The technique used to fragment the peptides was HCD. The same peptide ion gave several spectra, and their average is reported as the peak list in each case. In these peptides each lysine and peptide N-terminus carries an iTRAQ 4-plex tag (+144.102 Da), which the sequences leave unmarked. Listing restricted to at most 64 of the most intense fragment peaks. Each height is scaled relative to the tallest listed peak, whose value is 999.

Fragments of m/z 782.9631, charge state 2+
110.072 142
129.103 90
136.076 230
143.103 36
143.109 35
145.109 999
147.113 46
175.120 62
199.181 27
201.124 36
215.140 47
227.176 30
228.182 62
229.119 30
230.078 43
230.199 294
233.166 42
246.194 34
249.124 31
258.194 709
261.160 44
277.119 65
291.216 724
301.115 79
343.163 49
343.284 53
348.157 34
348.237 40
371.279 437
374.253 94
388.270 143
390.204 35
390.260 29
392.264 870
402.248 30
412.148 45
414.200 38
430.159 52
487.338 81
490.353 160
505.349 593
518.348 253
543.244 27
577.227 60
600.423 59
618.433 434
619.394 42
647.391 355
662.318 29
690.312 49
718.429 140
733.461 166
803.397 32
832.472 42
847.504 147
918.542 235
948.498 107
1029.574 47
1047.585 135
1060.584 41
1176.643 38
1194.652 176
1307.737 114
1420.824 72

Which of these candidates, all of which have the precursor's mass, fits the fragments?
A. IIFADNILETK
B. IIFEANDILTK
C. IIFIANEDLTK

B
Matched b and y ions stand at 9 for A, 17 for B and 10 for C.

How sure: 99%
Fragment ions: intact tag = 145.109, int. IL-28 = 199.181, int. DI-28 = 201.124, int. LT = 215.140, int. IL = 227.176, int. DI = 229.119, int. ND = 230.078, a1 = 230.199, int. IF-28 = 233.166, int. FE-28 = 249.124, b1 = 258.194, int. IF = 261.160, int. FE = 277.119, y1 = 291.216, int. AND = 301.115, int. NDI = 343.163, a2 = 343.284, int. FEA = 348.157, b2 = 371.279, y2-18 = 374.253, int. IFE = 390.204, y2 = 392.264, int. ANDI = 414.200, int. EAND = 430.159, y3-18 = 487.338, a3 = 490.353, y3 = 505.349, b3 = 518.348, y4-18 = 600.423, y4 = 618.433, a4 = 619.394, b4 = 647.391, b5 = 718.429, y5 = 733.461, b6 = 832.472, y6 = 847.504, y7 = 918.542, y8-18 = 1029.574, y8 = 1047.585, b8 = 1060.584, y9-18 = 1176.643, y9 = 1194.652, y10 = 1307.737